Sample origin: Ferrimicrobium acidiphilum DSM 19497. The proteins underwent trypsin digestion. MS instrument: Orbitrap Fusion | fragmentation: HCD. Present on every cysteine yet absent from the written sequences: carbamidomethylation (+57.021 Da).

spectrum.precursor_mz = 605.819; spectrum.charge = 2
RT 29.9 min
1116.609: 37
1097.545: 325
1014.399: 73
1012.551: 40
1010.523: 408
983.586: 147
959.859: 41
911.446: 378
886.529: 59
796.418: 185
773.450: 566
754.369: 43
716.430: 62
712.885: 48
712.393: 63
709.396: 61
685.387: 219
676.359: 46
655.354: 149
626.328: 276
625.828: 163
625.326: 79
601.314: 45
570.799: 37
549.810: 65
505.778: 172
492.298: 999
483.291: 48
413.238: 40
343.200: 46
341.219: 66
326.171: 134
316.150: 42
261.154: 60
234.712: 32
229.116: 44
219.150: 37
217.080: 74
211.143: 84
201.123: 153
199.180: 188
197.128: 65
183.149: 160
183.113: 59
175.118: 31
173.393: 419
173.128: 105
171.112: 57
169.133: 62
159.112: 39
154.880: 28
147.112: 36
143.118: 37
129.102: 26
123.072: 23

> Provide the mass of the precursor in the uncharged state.
Neutral mass = 2 × (m/z − 1.00728) = 1209.623 Da.

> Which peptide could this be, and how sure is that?
ISVDSSTLFNK
Estimated probability: 99%

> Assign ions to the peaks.
  147.112 y1
  261.154 y2
  796.418 y7
  911.446 y8
  1097.545 y10
  201.123 b2
  129.102 y1-18
  183.113 b2-18
  173.128 a2
Apparently also in the isolation window: LDPIGTVQIAGK/2 at m/z 606.35, with b2 229.116, b3 326.171, y7 716.430, y8 773.450, y9 886.529, y10 983.586